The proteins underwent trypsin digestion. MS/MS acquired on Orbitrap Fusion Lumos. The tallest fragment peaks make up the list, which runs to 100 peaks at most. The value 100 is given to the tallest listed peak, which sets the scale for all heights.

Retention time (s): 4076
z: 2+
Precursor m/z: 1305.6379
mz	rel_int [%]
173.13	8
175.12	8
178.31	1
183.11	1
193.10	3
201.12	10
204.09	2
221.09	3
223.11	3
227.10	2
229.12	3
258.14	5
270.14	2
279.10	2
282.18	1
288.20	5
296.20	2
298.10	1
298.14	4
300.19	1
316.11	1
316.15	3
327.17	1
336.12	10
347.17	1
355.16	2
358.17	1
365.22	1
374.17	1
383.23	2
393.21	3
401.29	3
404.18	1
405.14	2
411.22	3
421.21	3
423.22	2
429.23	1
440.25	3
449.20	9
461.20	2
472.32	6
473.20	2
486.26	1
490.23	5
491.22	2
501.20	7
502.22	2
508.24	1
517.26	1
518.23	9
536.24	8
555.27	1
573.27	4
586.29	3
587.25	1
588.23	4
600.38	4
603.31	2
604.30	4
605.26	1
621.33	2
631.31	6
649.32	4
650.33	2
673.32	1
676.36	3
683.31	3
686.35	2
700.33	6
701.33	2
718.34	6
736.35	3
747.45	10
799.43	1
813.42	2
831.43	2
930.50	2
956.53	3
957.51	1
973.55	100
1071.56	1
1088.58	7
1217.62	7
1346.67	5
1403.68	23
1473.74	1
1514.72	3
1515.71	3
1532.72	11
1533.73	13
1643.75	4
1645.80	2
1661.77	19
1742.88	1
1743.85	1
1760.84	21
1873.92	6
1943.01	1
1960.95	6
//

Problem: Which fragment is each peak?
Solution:
y1	175.12
y2	288.20
y3	401.29
y4	472.32
y13	1533.73
b2	201.12
b3	258.14
b4	421.21
b5	536.24
b6	649.32
b7	736.35
y8-18	956.53
y8-17	957.51
y9-18	1071.56
y13-18	1515.71
b2-18	183.11
b5-18	518.23
b6-18	631.31
b7-18	718.34
b8-18	831.43
b9-18	930.50
a2	173.13
a4	393.21
a6	621.33
internal SIV-18	282.18
internal EEG-18	298.10
internal DLS-18	298.14
internal SIV	300.19
internal EEG	316.11
internal DLS	316.15
internal GYD	336.12
internal DLSI	429.23
internal LGYD	449.20

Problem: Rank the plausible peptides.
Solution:
  SLGYDLSIVEEGEEDPEFEAILR (high, 99%)

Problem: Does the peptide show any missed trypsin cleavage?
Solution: Zero.

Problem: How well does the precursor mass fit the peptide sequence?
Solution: The calculated m/z is 1305.6265, so the error is +8.7 ppm.